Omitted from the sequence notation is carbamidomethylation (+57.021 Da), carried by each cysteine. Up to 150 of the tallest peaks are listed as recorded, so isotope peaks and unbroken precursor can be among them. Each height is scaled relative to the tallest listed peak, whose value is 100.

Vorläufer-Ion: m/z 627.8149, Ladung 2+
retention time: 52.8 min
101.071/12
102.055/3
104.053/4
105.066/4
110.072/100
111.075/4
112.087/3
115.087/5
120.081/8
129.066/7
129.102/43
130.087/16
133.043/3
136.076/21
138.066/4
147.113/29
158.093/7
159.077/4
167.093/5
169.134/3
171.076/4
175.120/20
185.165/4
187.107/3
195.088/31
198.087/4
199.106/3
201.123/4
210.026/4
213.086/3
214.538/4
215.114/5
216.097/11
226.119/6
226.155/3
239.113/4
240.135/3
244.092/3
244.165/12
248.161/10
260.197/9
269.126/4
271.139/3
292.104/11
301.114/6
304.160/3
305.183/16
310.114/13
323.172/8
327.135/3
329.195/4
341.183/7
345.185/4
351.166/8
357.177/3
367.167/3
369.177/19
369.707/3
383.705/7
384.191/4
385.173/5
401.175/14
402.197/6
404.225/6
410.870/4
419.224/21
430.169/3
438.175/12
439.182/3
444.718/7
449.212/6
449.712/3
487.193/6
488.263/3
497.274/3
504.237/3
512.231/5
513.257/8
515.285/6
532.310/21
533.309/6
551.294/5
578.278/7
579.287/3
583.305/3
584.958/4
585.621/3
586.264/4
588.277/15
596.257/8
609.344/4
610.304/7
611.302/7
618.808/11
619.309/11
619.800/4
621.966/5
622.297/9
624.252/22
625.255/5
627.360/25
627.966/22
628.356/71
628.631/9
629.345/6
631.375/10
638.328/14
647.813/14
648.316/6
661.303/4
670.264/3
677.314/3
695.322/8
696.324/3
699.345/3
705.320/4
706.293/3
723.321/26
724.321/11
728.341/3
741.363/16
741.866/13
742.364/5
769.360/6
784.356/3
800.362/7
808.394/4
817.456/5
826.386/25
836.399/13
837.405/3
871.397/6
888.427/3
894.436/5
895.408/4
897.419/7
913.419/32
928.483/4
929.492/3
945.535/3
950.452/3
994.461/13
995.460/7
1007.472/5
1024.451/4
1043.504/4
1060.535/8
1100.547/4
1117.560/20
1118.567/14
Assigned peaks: [(147.113, "y_1"), (248.161, "y_2"), (305.183, "y_3"), (419.224, "y_4"), (532.310, "y_5"), (631.375, "y_6"), (817.456, "y_7"), (1060.535, "y_9"), (1117.560, "y_10"), (195.088, "b_2"), (310.114, "b_3"), (438.175, "b_4"), (624.252, "b_5"), (723.321, "b_6"), (836.399, "b_7"), (950.452, "b_8"), (1007.472, "b_9"), (504.237, "b_9++"), (129.102, "y_1-H2O"), (130.087, "y_1-NH3"), (402.197, "y_4-NH3"), (515.285, "y_5-NH3"), (928.483, "y_8-NH3"), (1043.504, "y_9-NH3"), (1100.547, "y_10-NH3"), (292.104, "b_3-H2O"), (705.320, "b_6-H2O"), (706.293, "b_6-NH3"), (167.093, "a_2"), (596.257, "a_5"), (695.322, "a_6"), (618.808, "parent-H2O++"), (159.077, "internal GT"), (216.097, "internal DQ-CO"), (244.092, "internal DQ"), (301.114, "internal GDQ"), (430.169, "internal DQW"), (487.193, "internal GDQW"), (101.071, "imm Q"), (110.072, "imm H"), (111.075, "imm H 13C"), (439.182, "b_4 13C"), (533.309, "y_5 13C"), (619.309, "parent-H2O++ 13C"), (625.255, "b_5 13C"), (696.324, "a_6 13C"), (724.321, "b_6 13C"), (837.405, "b_7 13C"), (929.492, "y_8-NH3 13C"), (1118.567, "y_10 13C")]
Assignment: HGDQWVLNGTK
P(correct): 0.99
Mods: none; Precursor mass error: -0.0 ppm; Explained intensity: 45%; Bond coverage: 10 of 10; Protein match: Short-chain specific acyl-CoA dehydrogenase, mitochondrial (DPMN_033974, A0A9D4M6N7); Neutral mass: 1253.615 Da
Apparently also in the isolation window: ERDPYARPPPDYYSR (3+), giving y_1 175.120, b_3 401.175, y_4 588.277, y_6 800.362, b_7 888.427, y_8 994.461

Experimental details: Sample organism: Dreissena rostriformis bugensis. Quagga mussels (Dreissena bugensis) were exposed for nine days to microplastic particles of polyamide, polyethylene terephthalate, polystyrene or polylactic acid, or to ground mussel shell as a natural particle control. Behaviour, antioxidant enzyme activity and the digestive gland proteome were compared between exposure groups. Experimental condition: material: digestive gland. Enzyme: trypsin. Instrument: Q Exactive HF-X.